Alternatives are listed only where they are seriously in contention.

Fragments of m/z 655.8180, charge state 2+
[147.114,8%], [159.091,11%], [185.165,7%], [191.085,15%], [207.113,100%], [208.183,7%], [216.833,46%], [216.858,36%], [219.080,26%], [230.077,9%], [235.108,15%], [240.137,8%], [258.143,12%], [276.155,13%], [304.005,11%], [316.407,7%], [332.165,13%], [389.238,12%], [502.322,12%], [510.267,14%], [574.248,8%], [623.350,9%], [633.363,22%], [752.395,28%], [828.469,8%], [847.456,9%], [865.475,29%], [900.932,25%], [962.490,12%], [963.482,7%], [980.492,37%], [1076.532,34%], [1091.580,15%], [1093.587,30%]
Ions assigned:
147.114  y1
276.155  y2
389.238  y3
502.322  y4
633.363  y5
847.456  y7
962.490  y8
1076.532  y9
235.108  b2
258.143  y2-H2O
207.113  a2
Assignment: SFNDDVMLIEK
Certainty: high
Mods: none
Elemental formula: C57H91N13O20S
Monoisotopic mass: 1309.6224 Da
Error: -0.7 ppm
Backbone bonds with an ion: 8 of 10
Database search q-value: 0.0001
Protein match: Methylcrotonoyl-CoA carboxylase subunit alpha, mitochondrial (mccc1, A0A0R4IH35)
Measured neutral mass: 1309.621 Da
Order not shown by the fragments: S1-F2, D5-V6

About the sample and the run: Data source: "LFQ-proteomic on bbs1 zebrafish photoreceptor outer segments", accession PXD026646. The material is from Danio rerio. Study of the role of Bbs1/BBSome in zebrafish photoreceptor outer segment protein composition. Outer segments were mechanically isolated and sucrose-gradient enriched from adult (5 month) zygotic bbs1 mutants and wild-type sibling controls (4 pooled samples each) and analysed by label-free quantitative proteomics. Outer segments isolated from dissected retinae, sucrose gradient enrichment, iST kit digestion (trypsin), iRT spike-in; nanoLC C18 (M-Class) on Q Exactive HF-X, DDA top20 HCD, label-free quantification. Conditions of this sample: material: photoreceptor outer segments (retina); genotype: bbs1 knockout; time: adult, 5 months; extract: sucrose gradient enriched outer segments. Proteolytic enzyme: trypsin. The method of fragmentation was HCD.